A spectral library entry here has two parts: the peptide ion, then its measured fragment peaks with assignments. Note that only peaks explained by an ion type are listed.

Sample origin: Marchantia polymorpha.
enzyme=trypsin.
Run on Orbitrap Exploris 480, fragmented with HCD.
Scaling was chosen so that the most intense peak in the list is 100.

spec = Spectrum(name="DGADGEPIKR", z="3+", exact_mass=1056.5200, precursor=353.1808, m_z=[129.066,145.060,158.092,159.076,173.055,175.119,187.071,244.092,257.178,302.098,303.213,312.695,350.210,398.720,407.723,416.296,433.204,496.323,513.350,699.415,814.441], I=[10,28,5,13,48,38,15,12,63,8,19,15,14,7,24,12,5,5,100,11,10], annotation=["internal-GA","a2","y1-NH3","internal-AD-CO","b2","y1","internal-AD","b3","y4++","internal-DGE","y2","y5-H2O++","y6++","y7-H2O++","y7++","y3","b9-H2O++","y4-NH3","y4","y6","y7"])
Estimated confidence: 99%

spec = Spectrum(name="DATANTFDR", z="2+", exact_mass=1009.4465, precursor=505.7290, m_z=[120.081,145.097,155.081,159.076,173.092,175.119,187.071,270.108,287.135,288.119,290.145,341.145,437.214,538.261,634.293,635.277,652.303,706.314,723.341,807.366,824.389], I=[12,33,9,98,23,58,55,41,7,22,10,10,24,38,13,34,100,17,90,6,63], annotation=["immonium F","internal-AT-CO","internal-AT-H2O","a2","internal-AT","y1","b2","b3-H2O","internal-TAN","b3","y2","b4-H2O","y3","y4","y5-H2O","y5-NH3","y5","y6-NH3","y6","y7-NH3","y7"])
Estimated confidence: 99%